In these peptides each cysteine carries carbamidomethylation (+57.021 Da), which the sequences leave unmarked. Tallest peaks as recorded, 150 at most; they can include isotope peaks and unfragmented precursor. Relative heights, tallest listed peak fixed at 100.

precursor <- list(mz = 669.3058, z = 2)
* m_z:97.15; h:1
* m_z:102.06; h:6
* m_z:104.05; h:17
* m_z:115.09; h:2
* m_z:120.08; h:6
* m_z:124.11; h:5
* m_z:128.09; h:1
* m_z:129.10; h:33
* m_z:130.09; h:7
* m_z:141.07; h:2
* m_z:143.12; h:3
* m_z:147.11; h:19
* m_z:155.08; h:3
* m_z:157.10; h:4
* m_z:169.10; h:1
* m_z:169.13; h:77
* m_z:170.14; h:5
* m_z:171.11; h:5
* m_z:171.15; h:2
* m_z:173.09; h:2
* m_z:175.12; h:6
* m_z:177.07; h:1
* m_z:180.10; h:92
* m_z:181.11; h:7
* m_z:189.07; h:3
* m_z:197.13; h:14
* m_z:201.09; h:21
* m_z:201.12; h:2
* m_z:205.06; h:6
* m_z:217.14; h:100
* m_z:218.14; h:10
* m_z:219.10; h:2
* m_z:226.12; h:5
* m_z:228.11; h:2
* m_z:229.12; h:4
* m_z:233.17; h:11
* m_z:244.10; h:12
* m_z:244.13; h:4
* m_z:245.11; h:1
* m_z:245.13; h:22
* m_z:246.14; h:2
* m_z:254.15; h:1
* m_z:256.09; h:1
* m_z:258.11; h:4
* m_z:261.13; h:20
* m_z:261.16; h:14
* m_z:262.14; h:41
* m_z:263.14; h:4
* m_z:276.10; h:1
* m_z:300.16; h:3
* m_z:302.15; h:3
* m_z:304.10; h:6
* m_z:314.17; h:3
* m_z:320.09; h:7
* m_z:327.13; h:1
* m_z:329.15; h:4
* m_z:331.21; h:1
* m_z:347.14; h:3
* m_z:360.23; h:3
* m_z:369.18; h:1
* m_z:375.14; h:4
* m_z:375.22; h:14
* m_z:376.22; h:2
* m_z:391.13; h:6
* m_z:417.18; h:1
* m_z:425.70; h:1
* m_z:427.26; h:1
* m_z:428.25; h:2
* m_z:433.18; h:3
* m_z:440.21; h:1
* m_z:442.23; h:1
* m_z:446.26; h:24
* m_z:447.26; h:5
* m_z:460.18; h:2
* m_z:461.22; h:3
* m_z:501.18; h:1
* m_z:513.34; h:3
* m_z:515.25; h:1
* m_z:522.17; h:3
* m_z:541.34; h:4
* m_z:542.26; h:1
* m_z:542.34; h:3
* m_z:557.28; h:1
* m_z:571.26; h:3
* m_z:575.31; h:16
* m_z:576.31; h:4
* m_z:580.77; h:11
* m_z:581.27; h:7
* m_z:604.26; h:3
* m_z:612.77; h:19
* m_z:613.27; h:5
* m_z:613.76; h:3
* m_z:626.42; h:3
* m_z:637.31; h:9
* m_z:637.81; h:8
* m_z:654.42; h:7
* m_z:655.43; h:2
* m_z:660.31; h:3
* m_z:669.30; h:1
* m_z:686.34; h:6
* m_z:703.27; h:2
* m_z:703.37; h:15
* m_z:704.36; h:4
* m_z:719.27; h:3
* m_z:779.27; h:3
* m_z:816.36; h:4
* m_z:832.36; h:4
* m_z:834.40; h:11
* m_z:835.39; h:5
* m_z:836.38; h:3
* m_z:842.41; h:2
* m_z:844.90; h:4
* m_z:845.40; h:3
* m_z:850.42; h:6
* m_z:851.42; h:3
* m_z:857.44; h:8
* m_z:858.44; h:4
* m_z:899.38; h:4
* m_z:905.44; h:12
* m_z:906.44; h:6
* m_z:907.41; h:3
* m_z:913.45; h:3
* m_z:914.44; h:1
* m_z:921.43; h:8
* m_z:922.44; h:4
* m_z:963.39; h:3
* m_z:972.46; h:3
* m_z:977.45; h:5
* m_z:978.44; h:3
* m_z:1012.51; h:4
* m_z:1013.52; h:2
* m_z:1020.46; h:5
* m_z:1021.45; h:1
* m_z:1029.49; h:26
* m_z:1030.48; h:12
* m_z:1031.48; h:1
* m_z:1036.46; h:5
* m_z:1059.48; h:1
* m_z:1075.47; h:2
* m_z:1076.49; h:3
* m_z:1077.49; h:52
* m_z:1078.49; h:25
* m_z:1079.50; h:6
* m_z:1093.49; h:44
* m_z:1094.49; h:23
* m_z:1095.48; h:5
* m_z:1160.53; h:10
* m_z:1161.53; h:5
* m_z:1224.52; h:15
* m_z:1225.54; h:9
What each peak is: [(102.06, "imm E"), (104.05, "imm M"), (129.10, "y1-18"), (130.09, "y1-17"), (147.11, "y1"), (217.14, "a2"), (218.14, "a2 13C"), (244.13, "y2-18"), (245.11, "y2-17"), (245.13, "b2"), (246.14, "b2 13C"), (262.14, "y2"), (263.14, "y2 13C"), (300.16, "internal AID"), (302.15, "b3"), (304.10, "internal MGD"), (314.17, "internal EAI"), (329.15, "internal QEA"), (347.14, "internal AM[Oxidation]Q"), (375.14, "internal MGDA"), (375.22, "y3"), (391.13, "internal GDAM[Oxidation]"), (417.18, "b4"), (425.70, "y7^2"), (428.25, "y4-18"), (442.23, "internal QEAI"), (446.26, "y4"), (447.26, "y4 13C"), (461.22, "y8^2"), (571.26, "b6-64"), (575.31, "y5"), (576.31, "y5 13C"), (580.77, "y11-64^2"), (581.27, "y11-64^2 13C"), (604.26, "y11-17^2"), (612.77, "y11^2"), (613.27, "y11^2 13C"), (637.31, "prec-64^2"), (637.81, "prec-64^2 13C"), (660.31, "prec-18^2"), (686.34, "y6-17"), (703.37, "y6"), (704.36, "y6 13C"), (857.44, "y8-64"), (858.44, "y8-64 13C"), (921.43, "y8"), (922.44, "y8 13C"), (963.39, "b9"), (972.46, "y9-64"), (1029.49, "y10-64"), (1030.48, "y10-64 13C"), (1036.46, "y9"), (1075.47, "y10-18"), (1076.49, "b10"), (1093.49, "y10"), (1094.49, "y10 13C"), (1160.53, "y11-64"), (1161.53, "y11-64 13C"), (1224.52, "y11"), (1225.54, "y11 13C")]
Peptide: IMGDAM[Oxidation]QEAIDK
Confidence: 60%
Other contenders: IM[Oxidation]GDAMQEAIDK [40%]
These differ only in where the modification sits.
Measured neutral mass: 1336.597 Da

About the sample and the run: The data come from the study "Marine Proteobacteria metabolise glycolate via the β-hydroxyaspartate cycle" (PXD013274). The sample under study is from Paracoccus denitrificans PD1222. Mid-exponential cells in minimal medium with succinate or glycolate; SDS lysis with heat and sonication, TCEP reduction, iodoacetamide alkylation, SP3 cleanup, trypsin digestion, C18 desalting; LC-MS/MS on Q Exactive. Protein digestion was performed with trypsin. Measured on Q Exactive.